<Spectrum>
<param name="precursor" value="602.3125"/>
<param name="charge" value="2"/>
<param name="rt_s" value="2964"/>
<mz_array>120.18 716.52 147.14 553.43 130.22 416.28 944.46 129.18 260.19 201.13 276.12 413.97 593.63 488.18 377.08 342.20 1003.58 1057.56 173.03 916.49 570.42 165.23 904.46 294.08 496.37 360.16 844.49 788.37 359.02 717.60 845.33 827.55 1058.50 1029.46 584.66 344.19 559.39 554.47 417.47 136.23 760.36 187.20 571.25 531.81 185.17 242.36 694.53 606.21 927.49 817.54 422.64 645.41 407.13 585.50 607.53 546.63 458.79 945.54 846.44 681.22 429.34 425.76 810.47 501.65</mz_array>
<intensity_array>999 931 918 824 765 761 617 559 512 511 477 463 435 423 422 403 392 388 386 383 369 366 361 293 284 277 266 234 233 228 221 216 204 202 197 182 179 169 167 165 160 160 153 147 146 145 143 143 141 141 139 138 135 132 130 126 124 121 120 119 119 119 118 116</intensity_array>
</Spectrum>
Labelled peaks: 147.14 -> y1 +K, 260.19 -> y2 +I, 416.28 -> y4 +GV, 553.43 -> y5 +H, 716.52 -> y6 +Y, 359.02 -> y6^2, 844.49 -> y7 +Q, 496.37 -> y8^2 +F, 360.16 -> b3 +[-17.0265]-QTF, 488.18 -> b4 +Q, 788.37 -> b6 +YH, 944.46 -> b8 +GV, 1057.56 -> b9 +I, 129.18 -> y1-H2O, 342.20 -> b3-H2O, 927.49 -> b8-NH3, 185.17 -> a2, 760.36 -> a6, 593.63 -> prec-H2O^2, 120.18 -> immonium F, 136.23 -> immonium Y, 417.47 -> y4 M+1, 554.47 -> y5 M+1, 717.60 -> y6 M+1, 945.54 -> b8 M+1, 1058.50 -> b9 M+1
Proposed sequence: [-17.0265]-QTFQYHGVIK
Match confidence: 99%
Elemental formula: C57H82N14O15 | Calculated monoisotopic mass: 1202.6084 Da | Matched intensity: 54% | Bond coverage: 7 of 9 | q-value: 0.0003 | From protein: Sulfite reductase [NADPH] hemoprotein beta-component (cysI, A9W4X6) | Residues: 147-156 | Species: Methylorubrum extorquens | Measured neutral mass: 1202.610 Da | Residues whose order the peaks leave open: Q1-T2, G7-V8

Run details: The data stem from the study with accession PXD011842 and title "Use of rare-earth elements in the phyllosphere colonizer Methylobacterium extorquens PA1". Sample organism: Methylorubrum extorquens PA1. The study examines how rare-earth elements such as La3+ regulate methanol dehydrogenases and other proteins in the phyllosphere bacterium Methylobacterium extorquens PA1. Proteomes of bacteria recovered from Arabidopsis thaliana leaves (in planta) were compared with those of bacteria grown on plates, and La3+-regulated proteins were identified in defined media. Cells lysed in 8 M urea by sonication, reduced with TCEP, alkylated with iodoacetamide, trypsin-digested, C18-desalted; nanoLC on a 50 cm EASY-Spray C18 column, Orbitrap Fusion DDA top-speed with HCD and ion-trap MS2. Experimental condition: strain: PA1; material: bacterial cells. Digested with trypsin. MS2 spectra: HCD, acquired on Orbitrap Fusion. Expect fragment mass errors of up to 0.5 m/z.